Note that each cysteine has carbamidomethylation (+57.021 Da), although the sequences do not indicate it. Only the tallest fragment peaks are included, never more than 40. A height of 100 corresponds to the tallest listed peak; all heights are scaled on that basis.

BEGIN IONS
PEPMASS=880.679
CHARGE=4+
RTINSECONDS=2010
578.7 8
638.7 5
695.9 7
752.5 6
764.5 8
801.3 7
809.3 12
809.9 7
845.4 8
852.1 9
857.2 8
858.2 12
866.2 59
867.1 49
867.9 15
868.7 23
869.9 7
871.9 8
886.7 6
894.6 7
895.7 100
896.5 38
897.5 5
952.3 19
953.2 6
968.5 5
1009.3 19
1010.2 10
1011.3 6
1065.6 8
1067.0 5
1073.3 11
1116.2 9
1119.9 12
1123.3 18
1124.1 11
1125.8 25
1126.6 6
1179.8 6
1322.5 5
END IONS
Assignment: AKEQLDAGADYLDLNIGPAEKDGEELM(ox)QWGVK
Assignment confidence: fairly high
Other possibilities: -
Calculated monoisotopic mass: 3518.6875 Da; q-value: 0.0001; Source protein: Carbon monoxide dehydrogenase (acsE, A0A0U3EME7); Residues: 34-65; Protein's organism: Eubacterium limosum; Order not shown by the fragments: A1-Y11, P18-L26, M27-W29, G30-K32
Fragment assignments:
695.9: b13^2+
752.5: b14^2+
764.5: y6
866.2: b16^2+
894.6: b17^2+
895.7: y16^2+
952.3: y17^2+
1009.3: y18^2+
1065.6: y19^2+
1073.3: b29^3+
1123.3: y20^2+
1179.8: y21^2+

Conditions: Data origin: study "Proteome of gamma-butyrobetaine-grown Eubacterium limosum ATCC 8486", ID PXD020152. Organism of origin: Eubacterium limosum. The sample: strain: ATCC 8486; genome: CP019962.1; material: cells; treatment: gamma-butyrobetaine as growth substrate; dose: 50 mM; medium: defined anaerobic low salt medium. The proteins were cleaved with trypsin. Mass spectrometer used: Orbitrap Fusion. The fragment scans are low resolution (about ±0.5 m/z).